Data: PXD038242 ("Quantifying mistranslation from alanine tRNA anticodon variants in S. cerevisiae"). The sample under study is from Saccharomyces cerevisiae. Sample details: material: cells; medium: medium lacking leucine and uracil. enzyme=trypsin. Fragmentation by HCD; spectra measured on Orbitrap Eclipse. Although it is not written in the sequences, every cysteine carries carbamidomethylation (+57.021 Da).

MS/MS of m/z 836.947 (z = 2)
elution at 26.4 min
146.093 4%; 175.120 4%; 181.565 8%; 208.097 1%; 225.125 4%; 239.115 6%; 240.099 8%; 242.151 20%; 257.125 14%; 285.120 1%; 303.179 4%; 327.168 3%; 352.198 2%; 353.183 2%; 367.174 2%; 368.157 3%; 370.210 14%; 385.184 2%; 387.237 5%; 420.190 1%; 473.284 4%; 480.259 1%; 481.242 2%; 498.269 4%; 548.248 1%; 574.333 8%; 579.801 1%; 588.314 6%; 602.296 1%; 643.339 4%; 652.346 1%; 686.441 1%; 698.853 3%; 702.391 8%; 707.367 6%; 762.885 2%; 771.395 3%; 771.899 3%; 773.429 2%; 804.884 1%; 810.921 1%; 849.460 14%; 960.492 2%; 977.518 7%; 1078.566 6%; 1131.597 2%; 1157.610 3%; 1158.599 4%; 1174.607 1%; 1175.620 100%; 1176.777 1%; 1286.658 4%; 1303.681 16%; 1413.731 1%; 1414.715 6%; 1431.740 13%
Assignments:
175.120: y1
303.179: y2
473.284: y3
574.333: y4
702.391: y5
849.460: y6
977.518: y7
1078.566: y8
1175.620: y9
588.314: y9(2+)
1303.681: y10
652.346: y10(2+)
1431.740: y11
242.151: b2
370.210: b3
498.269: b4
960.492: y7-17
1157.610: y9-18
1158.599: y9-17
579.801: y9-17(2+)
1286.658: y10-17
643.339: y10-18(2+)
1413.731: y11-18
1414.715: y11-17
707.367: y11-18(2+)
771.395: y12-18(2+)
225.125: b2-17
352.198: b3-18
353.183: b3-17
480.259: b4-18
481.242: b4-17
257.125: int(QQ)
327.168: int(QPT)
385.184: int(QQQ)
602.296: int(PTQFQ)
771.899: y12-18(2+) M+1
ID: IQQQPTQFQTK(ac)QR (confident)
Modifications: acetylation on K11
Calculated monoisotopic mass: 1671.8693 Da
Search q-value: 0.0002